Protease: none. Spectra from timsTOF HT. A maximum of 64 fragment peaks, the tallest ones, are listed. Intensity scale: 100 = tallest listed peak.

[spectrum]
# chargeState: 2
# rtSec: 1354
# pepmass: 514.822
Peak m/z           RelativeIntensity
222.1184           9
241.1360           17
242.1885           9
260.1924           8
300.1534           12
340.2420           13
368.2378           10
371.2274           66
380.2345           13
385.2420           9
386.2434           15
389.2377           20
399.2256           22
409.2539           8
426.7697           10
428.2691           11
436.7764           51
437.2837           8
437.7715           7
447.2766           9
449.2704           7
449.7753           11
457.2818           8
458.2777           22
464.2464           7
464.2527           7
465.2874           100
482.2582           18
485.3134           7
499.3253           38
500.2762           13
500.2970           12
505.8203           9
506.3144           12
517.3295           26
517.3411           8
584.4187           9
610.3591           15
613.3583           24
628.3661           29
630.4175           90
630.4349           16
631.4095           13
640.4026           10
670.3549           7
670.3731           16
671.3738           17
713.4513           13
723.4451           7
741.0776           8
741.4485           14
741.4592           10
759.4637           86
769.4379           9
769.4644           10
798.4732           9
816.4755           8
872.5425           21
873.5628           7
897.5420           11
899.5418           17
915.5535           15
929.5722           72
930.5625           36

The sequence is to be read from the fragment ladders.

The precursor at m/z 514.822, charge 2+, has a neutral mass of 1027.629 Da.

y series read C-terminus first; origin at water plus a proton (19.018):
y2 260.1924: +241.1746 = possibly K + L/I
y3 389.2377: +129.0453 = E
y4 517.3295: +128.0918 = K
y5 630.4175: +113.0880 = L/I
y6 759.4637: +129.0462 = E
y7 872.5425: +113.0788 = L/I
y8 929.5722: +57.0297 = G
From the last y ion to the whole peptide (MH+): 99.06 = V

b ions, from the N-terminus, starting at a proton (1.007):
b(n) 399.2256: +398.2183 = a gap, left open
b(n) 640.4026: +241.1770 = possibly K + L/I
b(n) 769.4379: +129.0353 = E
b(n) 897.5420: +128.1041 = K
MH+ minus water minus the last b ion: 113.08 = L/I

We match the spectrum to VGLELKEKL, calculated mass 1027.628 Da. Caveat: nothing in these steps tells L from I.

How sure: high, 99%
Identified fragments: a3 242.19 | y2 260.19 | int GLE 300.15 | y3-H2O 371.23 | y6++ 380.23 | y3 389.24 | b4 399.23 | y7-NH3++ 428.27 | y7++ 436.78 | b8++ 449.27 | y8++ 465.29 | y4-H2O 499.33 | precursor-H2O++ 505.82 | precursor-NH3++ 506.31 | y4 517.33 | y5 630.42 | b6 640.40 | y6-H2O 741.45 | y6 759.46 | b7 769.44 | y7 872.54 | b8 897.54 | y8 929.57